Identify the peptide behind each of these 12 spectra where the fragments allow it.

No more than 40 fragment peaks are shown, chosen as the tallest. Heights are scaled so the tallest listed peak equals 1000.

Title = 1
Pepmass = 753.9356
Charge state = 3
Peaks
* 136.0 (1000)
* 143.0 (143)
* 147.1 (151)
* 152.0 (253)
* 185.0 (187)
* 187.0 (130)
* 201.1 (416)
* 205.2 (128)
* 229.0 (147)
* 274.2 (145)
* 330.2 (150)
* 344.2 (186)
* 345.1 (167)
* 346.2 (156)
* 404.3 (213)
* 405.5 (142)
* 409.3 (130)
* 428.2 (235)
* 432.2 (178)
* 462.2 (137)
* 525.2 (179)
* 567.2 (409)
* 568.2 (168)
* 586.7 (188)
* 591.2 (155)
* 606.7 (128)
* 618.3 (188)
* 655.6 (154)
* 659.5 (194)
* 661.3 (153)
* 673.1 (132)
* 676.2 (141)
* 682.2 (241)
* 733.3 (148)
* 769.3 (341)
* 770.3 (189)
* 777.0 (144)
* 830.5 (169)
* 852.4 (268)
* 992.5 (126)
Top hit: no confident match

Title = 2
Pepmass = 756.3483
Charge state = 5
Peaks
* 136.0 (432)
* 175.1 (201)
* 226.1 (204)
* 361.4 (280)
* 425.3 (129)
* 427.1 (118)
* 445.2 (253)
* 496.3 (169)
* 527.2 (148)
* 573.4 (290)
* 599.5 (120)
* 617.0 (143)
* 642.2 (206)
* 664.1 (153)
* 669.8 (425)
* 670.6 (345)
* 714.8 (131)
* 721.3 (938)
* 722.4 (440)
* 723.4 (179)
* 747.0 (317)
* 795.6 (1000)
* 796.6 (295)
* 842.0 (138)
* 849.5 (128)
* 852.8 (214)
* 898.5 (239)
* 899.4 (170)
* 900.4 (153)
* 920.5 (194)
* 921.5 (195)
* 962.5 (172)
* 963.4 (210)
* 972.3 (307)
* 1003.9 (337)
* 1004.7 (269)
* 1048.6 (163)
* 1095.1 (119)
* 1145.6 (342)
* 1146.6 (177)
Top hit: unassigned

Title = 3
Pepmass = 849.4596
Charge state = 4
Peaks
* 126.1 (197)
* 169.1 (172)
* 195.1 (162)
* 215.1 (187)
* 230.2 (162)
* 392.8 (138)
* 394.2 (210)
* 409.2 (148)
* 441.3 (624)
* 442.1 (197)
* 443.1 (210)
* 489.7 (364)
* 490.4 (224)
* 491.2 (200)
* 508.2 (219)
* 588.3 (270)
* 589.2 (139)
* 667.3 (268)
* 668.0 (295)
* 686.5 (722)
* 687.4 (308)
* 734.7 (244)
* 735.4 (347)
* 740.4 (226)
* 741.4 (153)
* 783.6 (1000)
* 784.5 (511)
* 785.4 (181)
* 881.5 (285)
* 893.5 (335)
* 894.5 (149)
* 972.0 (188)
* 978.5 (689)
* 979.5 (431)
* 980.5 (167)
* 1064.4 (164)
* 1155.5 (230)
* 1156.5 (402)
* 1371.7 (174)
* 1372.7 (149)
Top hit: unknown

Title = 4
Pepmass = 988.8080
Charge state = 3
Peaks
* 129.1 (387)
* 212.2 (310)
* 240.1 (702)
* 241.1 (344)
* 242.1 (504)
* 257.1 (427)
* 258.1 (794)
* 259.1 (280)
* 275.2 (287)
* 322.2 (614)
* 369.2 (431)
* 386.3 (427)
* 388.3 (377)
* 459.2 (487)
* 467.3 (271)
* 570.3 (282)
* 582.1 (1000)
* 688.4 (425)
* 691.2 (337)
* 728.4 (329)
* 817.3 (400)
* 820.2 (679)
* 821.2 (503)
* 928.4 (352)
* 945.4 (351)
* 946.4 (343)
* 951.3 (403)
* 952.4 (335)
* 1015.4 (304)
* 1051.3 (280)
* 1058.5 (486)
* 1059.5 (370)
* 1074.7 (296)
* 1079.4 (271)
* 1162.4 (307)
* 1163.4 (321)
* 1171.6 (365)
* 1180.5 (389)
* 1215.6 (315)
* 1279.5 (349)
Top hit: RM(ox)EEEEMQTVQQEQILQETQALQK with an M+1 precursor
Probability correct: 95%
Elemental formula: C121H203N35O47S2
Intensity explained: 50%
Order not shown by the fragments: R1-E5, Q11-Q14, T19-Q20, Q23-K24
Annotation:
275.2 → y(2)
388.3 → y(3)
459.2 → y(4)
688.4 → y(6)
817.3 → y(7)
945.4 → y(8)
1058.5 → y(9)
1171.6 → y(10)
691.2 → b(5)
820.2 → b(6)
951.3 → b(7)
1079.4 → b(8)
1180.5 → b(9)
1279.5 → b(10)
257.1 → y(2)-18
570.3 → y(5)-17
467.3 → b(7)-18(2+)
1162.4 → b(9)-18
1163.4 → b(9)-17
129.1 → a(1)
1051.3 → a(8)
1059.5 → y(9) isotope

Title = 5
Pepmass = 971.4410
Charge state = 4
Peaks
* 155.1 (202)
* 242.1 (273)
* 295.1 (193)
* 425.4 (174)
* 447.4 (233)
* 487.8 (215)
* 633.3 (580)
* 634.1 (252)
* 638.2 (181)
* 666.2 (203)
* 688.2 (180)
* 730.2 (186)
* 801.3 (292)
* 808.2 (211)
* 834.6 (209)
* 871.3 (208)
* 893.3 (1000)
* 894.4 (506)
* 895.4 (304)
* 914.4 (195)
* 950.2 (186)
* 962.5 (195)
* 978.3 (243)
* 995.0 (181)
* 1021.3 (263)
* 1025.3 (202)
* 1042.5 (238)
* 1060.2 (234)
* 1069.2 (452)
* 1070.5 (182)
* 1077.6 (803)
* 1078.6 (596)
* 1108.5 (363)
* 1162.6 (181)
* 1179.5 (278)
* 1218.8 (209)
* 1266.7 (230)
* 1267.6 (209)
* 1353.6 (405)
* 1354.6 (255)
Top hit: unassigned

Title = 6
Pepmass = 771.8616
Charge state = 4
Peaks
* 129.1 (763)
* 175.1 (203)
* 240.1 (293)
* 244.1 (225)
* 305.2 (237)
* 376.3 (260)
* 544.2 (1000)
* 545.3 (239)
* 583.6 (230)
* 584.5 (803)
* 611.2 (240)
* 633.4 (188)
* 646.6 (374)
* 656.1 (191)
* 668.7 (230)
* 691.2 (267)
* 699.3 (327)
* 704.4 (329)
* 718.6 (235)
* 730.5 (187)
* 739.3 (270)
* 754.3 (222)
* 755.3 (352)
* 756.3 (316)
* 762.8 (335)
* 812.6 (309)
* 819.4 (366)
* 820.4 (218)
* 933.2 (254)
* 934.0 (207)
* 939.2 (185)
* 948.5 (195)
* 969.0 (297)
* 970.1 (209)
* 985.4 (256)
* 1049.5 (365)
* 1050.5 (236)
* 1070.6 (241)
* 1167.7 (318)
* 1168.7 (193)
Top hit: LKSEGTT(ph)PEKNAASQQDAVTEGAM(ox)PAATGK
Probability correct: 50%
Could also be: LKS(ph)EGTTPEKNAASQQDAVTEGAM(ox)PAATGK, 30%; LKSEGT(ph)TPEKNAASQQDAVTEGAM(ox)PAATGK, 15%
Annotation under the best match:
305.2 → y(3)
376.3 → y(4)
544.2 → y(6)
691.2 → y(7)
819.4 → y(9)
948.5 → y(10)
1049.5 → y(11)
633.4 → b(11)(2+)
668.7 → b(12)(2+)
704.4 → b(13)(2+)
969.0 → b(18)(2+)
646.6 → b(18)(3+)
129.1 → y(1)-18
1167.7 → b(11)-98
584.5 → b(11)-98(2+) or b(16)(3+)
699.3 → b(7)-98 or b(14)-98(2+)
762.8 → b(15)-98(2+) or y(8)
545.3 → y(6) isotope
820.4 → y(9) isotope
1050.5 → y(11) isotope
1168.7 → b(11)-98 isotope

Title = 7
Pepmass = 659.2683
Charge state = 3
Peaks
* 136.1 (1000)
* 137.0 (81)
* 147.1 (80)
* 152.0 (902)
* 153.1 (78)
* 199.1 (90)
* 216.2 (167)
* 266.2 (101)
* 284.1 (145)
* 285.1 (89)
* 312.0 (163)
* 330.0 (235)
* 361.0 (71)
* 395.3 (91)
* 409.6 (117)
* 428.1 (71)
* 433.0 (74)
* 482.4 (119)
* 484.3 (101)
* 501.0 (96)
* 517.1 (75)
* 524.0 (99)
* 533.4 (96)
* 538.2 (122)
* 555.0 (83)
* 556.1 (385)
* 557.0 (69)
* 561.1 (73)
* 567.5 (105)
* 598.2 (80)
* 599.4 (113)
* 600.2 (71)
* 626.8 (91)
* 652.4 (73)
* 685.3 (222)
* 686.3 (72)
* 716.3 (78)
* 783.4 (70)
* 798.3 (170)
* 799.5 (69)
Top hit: TNSPSIS(ph)PS(ph)M(ox)LSNAEHK
Probability correct: 35%
Could also be: TNS(ph)PSISPS(ph)M(ox)LSNAEHK, 30%; TNS(ph)PSIS(ph)PSM(ox)LSNAEHK, 15%; TNSPS(ph)ISPS(ph)M(ox)LSNAEHK, 5%
Annotation under the best match:
147.1 → y(1)
284.1 → y(2)
484.3 → y(4)
598.2 → y(5)
685.3 → y(6)
798.3 → y(7)
216.2 → b(2)
152.0 → b(3)(2+)
266.2 → y(2)-18
199.1 → b(2)-17
626.8 → parent-98(3+)
686.3 → y(6) isotope

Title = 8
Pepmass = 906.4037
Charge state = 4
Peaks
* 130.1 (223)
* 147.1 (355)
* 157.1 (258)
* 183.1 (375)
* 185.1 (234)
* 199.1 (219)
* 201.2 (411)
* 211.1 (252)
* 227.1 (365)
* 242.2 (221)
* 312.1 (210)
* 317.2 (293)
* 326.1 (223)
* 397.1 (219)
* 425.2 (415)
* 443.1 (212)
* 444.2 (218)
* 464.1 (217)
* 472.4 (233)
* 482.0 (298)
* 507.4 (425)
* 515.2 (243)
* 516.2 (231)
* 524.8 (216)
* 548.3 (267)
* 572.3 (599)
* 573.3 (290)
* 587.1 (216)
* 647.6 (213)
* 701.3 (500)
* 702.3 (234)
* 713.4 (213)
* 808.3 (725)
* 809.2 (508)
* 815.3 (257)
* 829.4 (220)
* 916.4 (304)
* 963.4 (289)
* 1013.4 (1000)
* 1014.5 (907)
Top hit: no peptide assigned

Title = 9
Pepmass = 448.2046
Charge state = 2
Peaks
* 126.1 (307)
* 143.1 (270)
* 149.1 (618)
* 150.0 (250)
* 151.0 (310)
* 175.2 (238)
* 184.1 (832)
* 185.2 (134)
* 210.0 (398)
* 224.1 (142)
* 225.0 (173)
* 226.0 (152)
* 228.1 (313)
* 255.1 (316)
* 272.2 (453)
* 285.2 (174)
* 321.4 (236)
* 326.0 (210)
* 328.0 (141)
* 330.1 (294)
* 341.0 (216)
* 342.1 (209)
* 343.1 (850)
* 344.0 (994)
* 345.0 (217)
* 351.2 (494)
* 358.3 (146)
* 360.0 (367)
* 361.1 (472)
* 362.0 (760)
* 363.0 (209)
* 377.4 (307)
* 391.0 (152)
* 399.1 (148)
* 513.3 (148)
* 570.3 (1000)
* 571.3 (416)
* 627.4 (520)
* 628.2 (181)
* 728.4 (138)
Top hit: S(ph)TGGK(ac)APR
Probability correct: 90%
Elemental formula: C33H59N12O15P
Intensity explained: 34%
Order not shown by the fragments: none
Annotation:
175.2 → y(1)
272.2 → y(2)
343.1 → y(3)
513.3 → y(4)
570.3 → y(5)
627.4 → y(6)
728.4 → y(7)
326.0 → b(3)
228.1 → b(3)-98
285.2 → b(4)-98
399.1 → parent-98(2+)
571.3 → y(5) isotope
628.2 → y(6) isotope

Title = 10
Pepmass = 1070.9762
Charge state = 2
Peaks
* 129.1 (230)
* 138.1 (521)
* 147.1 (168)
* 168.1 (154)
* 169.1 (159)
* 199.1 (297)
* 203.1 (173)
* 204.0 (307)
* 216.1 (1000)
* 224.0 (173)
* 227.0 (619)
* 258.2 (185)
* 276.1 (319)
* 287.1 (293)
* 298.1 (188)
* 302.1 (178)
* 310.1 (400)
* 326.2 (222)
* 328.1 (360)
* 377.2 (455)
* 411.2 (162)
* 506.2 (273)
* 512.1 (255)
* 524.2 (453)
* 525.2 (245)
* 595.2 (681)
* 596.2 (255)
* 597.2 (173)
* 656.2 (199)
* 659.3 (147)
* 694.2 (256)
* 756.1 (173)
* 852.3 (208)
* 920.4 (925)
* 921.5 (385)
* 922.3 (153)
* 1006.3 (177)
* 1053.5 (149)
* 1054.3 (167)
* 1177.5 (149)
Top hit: SQAPETTM(ox)DQDPEVAFTEK with an M+1 precursor
Probability correct: 99%
Elemental formula: C89H138N22O37S
Intensity explained: 49%
Order not shown by the fragments: S1-Q2, P4-D11, P12-E13
Annotation:
147.1 → y(1)
276.1 → y(2)
377.2 → y(3)
524.2 → y(4)
595.2 → y(5)
694.2 → y(6)
920.4 → y(8)
216.1 → b(2)
287.1 → b(3)
129.1 → y(1)-18
258.2 → y(2)-18
506.2 → y(4)-18
199.1 → b(2)-17
921.5 → y(8) isotope

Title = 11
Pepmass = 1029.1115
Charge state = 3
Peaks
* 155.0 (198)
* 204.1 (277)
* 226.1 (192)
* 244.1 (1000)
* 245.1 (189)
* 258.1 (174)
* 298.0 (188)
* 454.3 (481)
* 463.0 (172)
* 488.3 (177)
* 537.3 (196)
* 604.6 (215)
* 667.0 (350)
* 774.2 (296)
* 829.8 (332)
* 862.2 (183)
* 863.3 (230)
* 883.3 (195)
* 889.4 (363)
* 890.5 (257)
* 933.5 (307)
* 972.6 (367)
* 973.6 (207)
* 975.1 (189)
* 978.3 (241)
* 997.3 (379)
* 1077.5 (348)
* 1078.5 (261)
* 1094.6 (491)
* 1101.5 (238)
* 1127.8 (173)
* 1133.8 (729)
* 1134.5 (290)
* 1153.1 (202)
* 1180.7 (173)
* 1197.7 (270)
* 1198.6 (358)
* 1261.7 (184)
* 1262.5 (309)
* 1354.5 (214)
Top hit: unidentified

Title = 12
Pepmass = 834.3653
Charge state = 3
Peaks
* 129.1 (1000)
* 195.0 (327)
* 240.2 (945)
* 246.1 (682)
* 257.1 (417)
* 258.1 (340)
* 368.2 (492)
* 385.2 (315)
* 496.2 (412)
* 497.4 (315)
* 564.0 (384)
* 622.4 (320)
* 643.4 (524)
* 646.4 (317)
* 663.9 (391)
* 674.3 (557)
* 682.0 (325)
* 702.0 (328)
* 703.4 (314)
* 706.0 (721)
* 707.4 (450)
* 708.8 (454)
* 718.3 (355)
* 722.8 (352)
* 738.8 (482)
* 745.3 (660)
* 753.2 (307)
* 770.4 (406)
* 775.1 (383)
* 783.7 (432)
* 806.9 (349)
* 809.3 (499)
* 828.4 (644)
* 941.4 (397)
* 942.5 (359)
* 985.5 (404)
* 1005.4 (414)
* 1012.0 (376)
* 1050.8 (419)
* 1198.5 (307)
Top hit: not identified

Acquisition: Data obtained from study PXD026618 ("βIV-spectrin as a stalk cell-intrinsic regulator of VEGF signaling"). Sample species: Mus musculus. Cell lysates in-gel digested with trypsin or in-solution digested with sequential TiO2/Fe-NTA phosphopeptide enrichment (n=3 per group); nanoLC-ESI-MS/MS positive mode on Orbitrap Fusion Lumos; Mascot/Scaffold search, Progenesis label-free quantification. Tandem mass spectra were obtained on Orbitrap Fusion Lumos. The fragment scans are low resolution (about ±0.5 m/z).